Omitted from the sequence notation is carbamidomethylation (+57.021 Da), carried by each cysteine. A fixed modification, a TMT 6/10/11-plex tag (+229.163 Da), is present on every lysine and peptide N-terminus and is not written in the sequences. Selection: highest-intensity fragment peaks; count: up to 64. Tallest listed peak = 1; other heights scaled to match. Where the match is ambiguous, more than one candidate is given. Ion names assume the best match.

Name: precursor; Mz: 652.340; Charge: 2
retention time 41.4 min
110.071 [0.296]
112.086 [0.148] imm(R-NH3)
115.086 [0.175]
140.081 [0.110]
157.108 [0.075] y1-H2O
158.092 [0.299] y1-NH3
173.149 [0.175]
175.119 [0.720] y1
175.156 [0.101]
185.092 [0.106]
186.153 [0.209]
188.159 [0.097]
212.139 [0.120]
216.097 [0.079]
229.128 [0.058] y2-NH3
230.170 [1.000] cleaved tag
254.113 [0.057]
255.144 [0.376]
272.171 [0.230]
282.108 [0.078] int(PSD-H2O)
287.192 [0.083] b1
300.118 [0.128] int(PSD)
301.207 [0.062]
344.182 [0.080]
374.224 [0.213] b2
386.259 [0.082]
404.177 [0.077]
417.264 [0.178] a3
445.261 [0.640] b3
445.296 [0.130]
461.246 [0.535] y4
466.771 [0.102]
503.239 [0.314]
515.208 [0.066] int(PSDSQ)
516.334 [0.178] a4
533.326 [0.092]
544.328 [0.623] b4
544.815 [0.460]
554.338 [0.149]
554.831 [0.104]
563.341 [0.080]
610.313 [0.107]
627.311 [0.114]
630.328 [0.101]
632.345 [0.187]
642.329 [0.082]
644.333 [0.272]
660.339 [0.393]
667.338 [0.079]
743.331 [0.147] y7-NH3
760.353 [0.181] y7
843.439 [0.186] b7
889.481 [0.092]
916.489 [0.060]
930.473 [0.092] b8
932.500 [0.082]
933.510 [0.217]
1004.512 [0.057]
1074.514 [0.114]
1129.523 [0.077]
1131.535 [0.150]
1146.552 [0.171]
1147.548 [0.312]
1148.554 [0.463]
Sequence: GSAVPSDSQAR
Reliability: fairly confident, 90%
Other possibilities: n/a
PTMs: only the fixed ones
Formula: C50[13C]4H91N16[15N]O20
Matched intensity: 45%
Bonds covered: 7 of 10
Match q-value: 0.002
Source protein: Single-stranded DNA-binding protein 4 (SSBP4, Q9BWG4)
Taxon: Homo sapiens
Measured neutral mass: 1302.665 Da
Order taken from the database: P5-D7, Q9-A10

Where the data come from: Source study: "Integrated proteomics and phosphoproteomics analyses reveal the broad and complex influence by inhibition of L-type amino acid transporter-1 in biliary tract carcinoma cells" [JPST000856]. The sample analysed here came from Homo sapiens. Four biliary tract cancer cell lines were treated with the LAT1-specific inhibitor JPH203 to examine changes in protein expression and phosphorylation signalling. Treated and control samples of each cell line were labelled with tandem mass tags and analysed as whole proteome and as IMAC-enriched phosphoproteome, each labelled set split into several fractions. Sample conditions: strain: KKU-055; material: biliary tract cancer cells; extract: whole proteome. The protein sample was treated with trypsin for digestion. Source instrument: Q Exactive.